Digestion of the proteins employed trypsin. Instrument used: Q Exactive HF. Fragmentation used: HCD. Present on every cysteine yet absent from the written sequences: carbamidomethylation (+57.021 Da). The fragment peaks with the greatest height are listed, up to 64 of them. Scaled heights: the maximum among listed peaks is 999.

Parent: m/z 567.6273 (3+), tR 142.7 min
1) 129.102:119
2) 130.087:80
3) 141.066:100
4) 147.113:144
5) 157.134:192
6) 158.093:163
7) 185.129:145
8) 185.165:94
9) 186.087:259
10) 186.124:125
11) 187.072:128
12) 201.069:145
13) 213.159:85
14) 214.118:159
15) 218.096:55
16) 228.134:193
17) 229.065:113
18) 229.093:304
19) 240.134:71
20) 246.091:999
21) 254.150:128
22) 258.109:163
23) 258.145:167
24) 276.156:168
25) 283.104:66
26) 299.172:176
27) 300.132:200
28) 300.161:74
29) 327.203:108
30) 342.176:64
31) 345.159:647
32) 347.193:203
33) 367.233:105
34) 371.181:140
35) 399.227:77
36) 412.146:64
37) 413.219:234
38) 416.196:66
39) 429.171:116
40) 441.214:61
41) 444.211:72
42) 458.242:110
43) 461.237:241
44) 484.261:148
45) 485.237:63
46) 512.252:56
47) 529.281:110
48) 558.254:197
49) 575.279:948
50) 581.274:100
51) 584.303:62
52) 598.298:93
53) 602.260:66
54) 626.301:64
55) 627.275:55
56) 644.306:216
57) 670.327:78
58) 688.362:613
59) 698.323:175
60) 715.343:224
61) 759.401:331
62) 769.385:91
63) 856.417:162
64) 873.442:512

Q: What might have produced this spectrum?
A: MNVLADALNAINNAEK
ID confidence: 99%
Also possible: n/a

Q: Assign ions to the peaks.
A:
- b2, 246.09
- y5, 575.28
- b3, 345.16
- y6, 688.36
- y8, 873.44
- y7, 759.40
- NN internal, 229.09
- NA internal, 186.09
- y4, 461.24
- b7, 715.34
- b6, 644.31
- y3, 347.19
- NNA internal, 300.13
- y5-NH3, 558.25
- LN internal, 228.13
- LA-CO internal, 157.13
- ALN internal, 299.17
- b7-NH3, 698.32
- y2, 276.16
- y2-H2O, 258.15
- NA-CO internal, 158.09
- ADA internal, 258.11
- y8-NH3, 856.42
- NV internal, 214.12
- LA internal, 185.13
- y1, 147.11
- AD internal, 187.07
- NV-CO internal, 186.12
- y1-H2O, 129.10
- NNAE internal, 429.17
- b2-NH3, 229.07
- b4, 458.24
- b5, 529.28
- NVL internal, 327.20
- VL-CO internal, 185.17
- VL internal, 213.16
- y1-NH3, 130.09
- VLAD internal, 399.23
- y4-NH3, 444.21
- b6-H2O, 626.30
- INN internal, 342.18
- b4-NH3, 441.21
- b5-NH3, 512.25
- b6-NH3, 627.28
- a2, 218.10

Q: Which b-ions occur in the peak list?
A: b2, b3, b4, b5, b6 and b7.

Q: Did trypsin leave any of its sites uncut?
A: No missed cleavages.

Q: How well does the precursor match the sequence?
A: The theoretical m/z is 567.6260, which gives an error of +2.2 ppm.

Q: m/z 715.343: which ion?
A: The ion b7 gives the peak at m/z 715.343; it corresponds to the first 7 residues (MNVLADA), charge 1+.